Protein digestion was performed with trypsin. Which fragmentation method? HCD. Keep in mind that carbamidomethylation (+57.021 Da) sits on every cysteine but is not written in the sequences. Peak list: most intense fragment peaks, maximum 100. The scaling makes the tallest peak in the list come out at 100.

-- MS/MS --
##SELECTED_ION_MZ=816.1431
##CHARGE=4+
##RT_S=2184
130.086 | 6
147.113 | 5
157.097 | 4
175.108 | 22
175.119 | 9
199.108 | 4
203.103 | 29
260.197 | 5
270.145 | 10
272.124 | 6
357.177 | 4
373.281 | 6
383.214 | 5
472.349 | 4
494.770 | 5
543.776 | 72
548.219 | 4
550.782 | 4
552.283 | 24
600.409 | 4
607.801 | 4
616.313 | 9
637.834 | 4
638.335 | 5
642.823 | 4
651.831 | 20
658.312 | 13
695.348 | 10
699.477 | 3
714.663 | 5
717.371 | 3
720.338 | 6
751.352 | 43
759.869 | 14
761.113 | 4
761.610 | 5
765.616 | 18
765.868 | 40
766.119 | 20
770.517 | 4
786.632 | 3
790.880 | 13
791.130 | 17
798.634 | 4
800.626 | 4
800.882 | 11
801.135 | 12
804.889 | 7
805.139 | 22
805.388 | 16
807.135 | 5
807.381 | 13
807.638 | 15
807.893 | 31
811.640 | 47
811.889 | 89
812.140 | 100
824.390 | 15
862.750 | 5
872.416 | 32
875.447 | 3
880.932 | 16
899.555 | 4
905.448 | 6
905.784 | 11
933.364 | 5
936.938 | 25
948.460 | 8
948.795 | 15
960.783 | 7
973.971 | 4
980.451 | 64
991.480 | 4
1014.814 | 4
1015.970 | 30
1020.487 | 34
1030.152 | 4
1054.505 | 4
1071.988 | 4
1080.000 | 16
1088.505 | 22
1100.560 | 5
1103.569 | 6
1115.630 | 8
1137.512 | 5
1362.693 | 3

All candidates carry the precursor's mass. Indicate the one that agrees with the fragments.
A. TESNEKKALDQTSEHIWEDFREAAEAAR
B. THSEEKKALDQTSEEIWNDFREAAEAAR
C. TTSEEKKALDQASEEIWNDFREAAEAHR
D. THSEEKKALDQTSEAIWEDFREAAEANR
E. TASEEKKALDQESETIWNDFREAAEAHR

Choose C, TTSEEKKALDQASEEIWNDFREAAEAHR.

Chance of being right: 99%
Fragment matches: prec-NH3⁴⁺ iso1 (812.140); prec-NH3⁴⁺ (811.889); y9²⁺ (543.776); y16²⁺ (980.451); prec-H2O⁴⁺ (811.640); y12²⁺ (751.352); y26⁴⁺ iso1 (765.868); y26³⁺ (1020.487); y14²⁺ (872.416); y13²⁺ (807.893); y17²⁺ (1015.970); b2 (203.103); y15²⁺ (936.938); b10²⁺ (552.283); b19²⁺ (1088.505); a2 (175.108); y26⁴⁺ iso2 (766.119); b12²⁺ (651.831); y26⁴⁺ (765.616); y27⁴⁺ iso1 (791.130); y18²⁺ (1080.000); b16²⁺ (880.932); b15²⁺ (824.390); y24³⁺ iso1 (948.795); b14²⁺ (759.869); y27⁴⁺ (790.880); y11²⁺ (658.312); y23³⁺ iso1 (905.784); b13²⁺ (695.348); b11²⁺ (616.313); y1 (175.119); y24³⁺ (948.460); b3-H2O (272.124); y23³⁺ (905.448); y18³⁺ (720.338); y3 (383.214); y22³⁺ (862.750); y19²⁺ (1137.512); b9²⁺ (494.770); y25³⁺ (991.480); internal LDQ (357.177); b5 (548.219); b11-NH3²⁺ (607.801); b12-H2O²⁺ (642.823); b17²⁺ (973.971); b8 (875.447)